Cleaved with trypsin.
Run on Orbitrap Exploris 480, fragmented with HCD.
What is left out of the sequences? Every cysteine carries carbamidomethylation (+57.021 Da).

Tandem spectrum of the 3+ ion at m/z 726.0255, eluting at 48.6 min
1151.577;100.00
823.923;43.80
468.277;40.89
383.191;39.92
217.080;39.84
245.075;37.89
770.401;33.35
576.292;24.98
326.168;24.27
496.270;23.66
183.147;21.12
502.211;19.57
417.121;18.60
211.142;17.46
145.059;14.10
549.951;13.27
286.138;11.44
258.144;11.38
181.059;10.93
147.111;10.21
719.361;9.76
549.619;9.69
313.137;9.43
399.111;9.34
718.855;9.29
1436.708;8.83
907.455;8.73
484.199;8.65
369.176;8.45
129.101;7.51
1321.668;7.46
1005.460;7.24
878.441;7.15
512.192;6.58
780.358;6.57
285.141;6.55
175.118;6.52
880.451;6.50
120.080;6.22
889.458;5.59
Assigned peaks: 147.111 = y1 +K; 770.401 = y6; 907.455 = y7 +H; 1151.577 = y9 +PF; 576.292 = y9++; 1436.708 = y12 +DGI; 718.855 = y12++; 823.923 = y14++ +PL; 245.075 = b2 +DE; 417.121 = b4 +N(deam)G; 129.101 = y1-H2O; 399.111 = b4-H2O; 512.192 = b5-H2O; 217.080 = a2; 183.147 = internal IP-CO; 211.142 = internal IP; 286.138 = internal N(deam)GI; 326.168 = internal PLD; 383.191 = internal N(deam)GIP; 496.270 = internal PLDGI; 120.080 = Imm-F; 719.361 = y12++ isotope
Interpretation: DEN(deam)GIPLDGIPFHPYYTVK 0.98
Formula: C102H146N22O31; Monoisotopic mass: 2175.0524 Da; Mass error: +1.0 ppm; Matched intensity: 72%; Cleavages seen: 8 of 18; Stretches of unproven order: D1-E2, N3-G4, P6-L7, D8-I10, P11-F12, P14-V18